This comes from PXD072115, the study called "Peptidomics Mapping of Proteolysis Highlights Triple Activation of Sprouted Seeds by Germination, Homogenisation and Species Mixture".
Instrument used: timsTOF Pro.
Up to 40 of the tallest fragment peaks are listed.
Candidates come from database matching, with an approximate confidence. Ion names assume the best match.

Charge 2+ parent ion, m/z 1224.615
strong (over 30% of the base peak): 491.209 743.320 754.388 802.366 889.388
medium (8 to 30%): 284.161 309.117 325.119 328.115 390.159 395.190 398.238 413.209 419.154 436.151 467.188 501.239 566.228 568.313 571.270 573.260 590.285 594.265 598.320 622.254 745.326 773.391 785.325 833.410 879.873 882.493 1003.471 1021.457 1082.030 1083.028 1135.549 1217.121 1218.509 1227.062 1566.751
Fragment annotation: 390.159: y3; 491.209: y4; 590.285: y5; 802.366: y7; 889.388: y8; 1566.751: y15; 1082.030: y20²⁺; 568.313: b6; 754.388: b7; 882.493: b8; 573.260: y5-NH3; 785.325: y7-NH3
Peptide call: IATPANWKPGDPVVISPDVTNEQ (confidence 0.90)
PTMs: none; Molecular formula: C109H170N28O36; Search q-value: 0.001; Protein's organism: Cicer arietinum; Precursor neutral mass: 2447.215 Da; Order not shown by the fragments: I1-T3, P4-N6, P9-I15, P17-D18, N21-Q23